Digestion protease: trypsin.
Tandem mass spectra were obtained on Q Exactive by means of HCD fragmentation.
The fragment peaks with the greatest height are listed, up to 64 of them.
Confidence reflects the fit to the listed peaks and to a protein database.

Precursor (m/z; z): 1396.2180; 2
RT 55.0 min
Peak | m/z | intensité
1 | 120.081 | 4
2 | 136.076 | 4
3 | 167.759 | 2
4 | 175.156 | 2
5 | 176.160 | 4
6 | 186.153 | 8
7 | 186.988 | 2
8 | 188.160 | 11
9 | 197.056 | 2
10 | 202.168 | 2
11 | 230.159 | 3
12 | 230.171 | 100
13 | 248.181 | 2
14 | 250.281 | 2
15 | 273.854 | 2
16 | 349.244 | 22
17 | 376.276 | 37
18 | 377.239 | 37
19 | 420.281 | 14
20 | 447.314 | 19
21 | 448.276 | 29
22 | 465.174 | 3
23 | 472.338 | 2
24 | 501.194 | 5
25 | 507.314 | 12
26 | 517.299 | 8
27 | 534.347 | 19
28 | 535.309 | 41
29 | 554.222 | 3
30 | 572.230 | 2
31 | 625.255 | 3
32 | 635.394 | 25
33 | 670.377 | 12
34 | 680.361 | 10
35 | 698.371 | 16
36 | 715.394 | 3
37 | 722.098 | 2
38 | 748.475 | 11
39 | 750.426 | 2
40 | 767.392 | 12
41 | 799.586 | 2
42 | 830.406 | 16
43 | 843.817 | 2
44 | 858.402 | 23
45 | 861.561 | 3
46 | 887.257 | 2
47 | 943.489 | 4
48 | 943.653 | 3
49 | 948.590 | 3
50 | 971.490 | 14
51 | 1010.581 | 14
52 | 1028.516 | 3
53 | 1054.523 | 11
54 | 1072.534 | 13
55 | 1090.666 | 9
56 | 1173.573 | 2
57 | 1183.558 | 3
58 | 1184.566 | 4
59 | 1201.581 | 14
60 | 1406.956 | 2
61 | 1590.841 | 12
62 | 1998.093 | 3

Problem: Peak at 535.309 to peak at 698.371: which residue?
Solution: Difference 163.062, in line with tyrosine (Y) (residue mass 163.063).

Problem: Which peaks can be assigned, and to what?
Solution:
mz,ion
376.276,y1
447.314,y2
534.347,y3
635.394,y4
748.475,y5
861.561,y6
948.590,y7
1090.666,y9
1590.841,y15
377.239,b1
448.276,b2
535.309,b3
698.371,b4
858.402,b5
971.490,b6
1072.534,b7
1201.581,b8
517.299,b3-H2O
680.361,b4-H2O
1054.523,b7-H2O
1183.558,b8-H2O
349.244,a1
420.281,a2
507.314,a3
670.377,a4
830.406,a5
943.489,a6
501.194,int. PGSGSD
120.081,F immonium
136.076,Y immonium
230.171,tag ion

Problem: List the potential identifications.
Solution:
1. (tmt)-FASYC(cam)LTEPGSGSDAASLLTSAK(tmt): 0.99

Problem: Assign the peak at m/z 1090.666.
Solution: The peak at m/z 1090.666 is y9: the last 9 residues (AASLLTSAK), charge 1+.

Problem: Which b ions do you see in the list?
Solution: b1, b2, b3, b4, b5, b6, b7 and b8.